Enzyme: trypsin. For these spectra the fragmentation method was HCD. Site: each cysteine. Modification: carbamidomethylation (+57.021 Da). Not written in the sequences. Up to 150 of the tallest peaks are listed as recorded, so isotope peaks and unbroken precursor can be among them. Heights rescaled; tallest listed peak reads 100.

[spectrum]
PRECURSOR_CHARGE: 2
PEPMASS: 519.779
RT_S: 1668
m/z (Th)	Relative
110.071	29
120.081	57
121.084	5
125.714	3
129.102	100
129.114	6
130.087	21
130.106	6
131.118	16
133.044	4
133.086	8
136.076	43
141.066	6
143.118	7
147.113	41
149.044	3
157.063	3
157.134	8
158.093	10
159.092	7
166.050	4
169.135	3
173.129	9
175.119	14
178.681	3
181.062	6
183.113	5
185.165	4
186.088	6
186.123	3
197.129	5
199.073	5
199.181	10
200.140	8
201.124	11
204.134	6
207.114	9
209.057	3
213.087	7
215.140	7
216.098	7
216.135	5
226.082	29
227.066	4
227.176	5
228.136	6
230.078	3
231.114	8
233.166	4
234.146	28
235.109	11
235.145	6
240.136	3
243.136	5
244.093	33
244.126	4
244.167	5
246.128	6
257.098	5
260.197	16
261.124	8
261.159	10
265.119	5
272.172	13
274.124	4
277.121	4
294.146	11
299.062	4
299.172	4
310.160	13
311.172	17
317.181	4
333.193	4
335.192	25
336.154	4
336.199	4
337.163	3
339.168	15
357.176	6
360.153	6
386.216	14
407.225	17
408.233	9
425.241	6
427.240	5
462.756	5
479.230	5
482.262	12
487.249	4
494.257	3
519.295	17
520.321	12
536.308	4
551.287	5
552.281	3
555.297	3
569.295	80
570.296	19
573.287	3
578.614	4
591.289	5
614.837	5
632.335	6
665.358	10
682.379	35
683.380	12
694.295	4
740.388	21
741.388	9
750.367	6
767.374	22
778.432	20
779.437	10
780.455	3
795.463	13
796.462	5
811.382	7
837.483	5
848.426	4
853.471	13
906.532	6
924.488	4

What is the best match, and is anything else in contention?
1. ENLISFTSK, probability 99%

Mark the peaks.
120.081 [immonium F], 121.084 [immonium F+i], 129.102 [y(1)-H2O], 130.087 [y(1)-NH3], 130.106 [y(1)-H2O+i], 147.113 [y(1)], 216.098 [a(2)], 216.135 [y(2)-H2O], 226.082 [b(2)-H2O], 227.066 [b(2)-NH3], 234.146 [y(2)], 244.093 [b(2)], 317.181 [y(3)-H2O], 335.192 [y(3)], 336.154 [SFT internal], 339.168 [b(3)-H2O], 357.176 [b(3)], 482.262 [y(4)], 551.287 [y(5)-H2O], 569.295 [y(5)], 570.296 [y(5)+i], 665.358 [y(6)-NH3], 682.379 [y(6)], 683.380 [y(6)+i], 778.432 [y(7)-NH3], 779.437 [y(7)-NH3+i], 795.463 [y(7)], 796.462 [y(7)+i]